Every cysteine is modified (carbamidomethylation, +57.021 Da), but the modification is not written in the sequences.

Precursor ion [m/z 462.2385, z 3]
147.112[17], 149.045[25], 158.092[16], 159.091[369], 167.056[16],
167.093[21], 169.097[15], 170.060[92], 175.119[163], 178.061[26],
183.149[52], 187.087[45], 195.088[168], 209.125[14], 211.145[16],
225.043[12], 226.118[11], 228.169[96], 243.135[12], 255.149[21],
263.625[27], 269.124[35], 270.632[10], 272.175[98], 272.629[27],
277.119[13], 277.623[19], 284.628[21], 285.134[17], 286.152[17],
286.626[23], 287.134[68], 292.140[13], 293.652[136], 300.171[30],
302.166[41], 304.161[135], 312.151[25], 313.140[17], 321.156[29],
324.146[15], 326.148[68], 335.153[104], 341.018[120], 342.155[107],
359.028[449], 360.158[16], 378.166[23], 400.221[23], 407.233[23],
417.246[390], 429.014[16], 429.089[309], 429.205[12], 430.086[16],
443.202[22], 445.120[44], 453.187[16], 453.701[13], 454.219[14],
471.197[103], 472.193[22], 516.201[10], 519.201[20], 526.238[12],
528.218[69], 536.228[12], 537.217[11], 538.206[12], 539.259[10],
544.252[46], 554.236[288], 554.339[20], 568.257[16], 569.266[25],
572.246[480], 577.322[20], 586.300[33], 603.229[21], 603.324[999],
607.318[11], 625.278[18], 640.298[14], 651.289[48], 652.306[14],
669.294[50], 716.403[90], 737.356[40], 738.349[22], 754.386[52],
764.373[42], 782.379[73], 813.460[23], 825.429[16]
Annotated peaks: 175.119 -> y(1), 304.161 -> y(2), 417.246 -> y(3), 209.125 -> y(3)^2, 603.324 -> y(4), 302.166 -> y(4)^2, 716.403 -> y(5), 813.460 -> y(6), 407.233 -> y(6)^2, 195.088 -> b(2), 342.155 -> b(3), 471.197 -> b(4), 572.246 -> b(5), 286.626 -> b(5)^2, 669.294 -> b(6), 335.153 -> b(6)^2, 782.379 -> b(7), 158.092 -> y(1)-NH3, 286.152 -> y(2)-H2O, 287.134 -> y(2)-NH3, 400.221 -> y(3)-NH3, 586.300 -> y(4)-NH3, 293.652 -> y(4)-NH3^2, 324.146 -> b(3)-H2O, 453.187 -> b(4)-H2O, 554.236 -> b(5)-H2O, 277.623 -> b(5)-H2O^2, 651.289 -> b(6)-H2O, 326.148 -> b(6)-H2O^2, 764.373 -> b(7)-H2O, 167.093 -> a(2), 443.202 -> a(4), 544.252 -> a(5), 754.386 -> a(7), 183.149 -> internal PI-CO, 211.145 -> internal PI, 243.135 -> internal IE, 272.175 -> internal IW-CO, 277.119 -> internal FE, 285.134 -> internal HF, 300.171 -> internal IW, 360.158 -> internal FET-H2O, 378.166 -> internal FET, 159.091 -> imm W
ID: GHFETPIWIER
Match confidence: 0.99
Other possibilities: none
Molecular formula: C65H93N17O17
Theoretical neutral mass: 1383.6935 Da
Mass error: +0.1 ppm
Bonds covered: 9 of 10
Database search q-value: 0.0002
From protein: Neutral alpha-glucosidase AB (GANAB, F7C4H8)
Residues: 903-913
Organism: Equus caballus

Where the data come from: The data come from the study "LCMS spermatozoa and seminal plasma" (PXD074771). Sample species: Equus caballus. Experimental condition: material: spermatozoa (semen pellet). The digestion used trypsin. Instrument used: Q Exactive HF. Fragmentation used: HCD.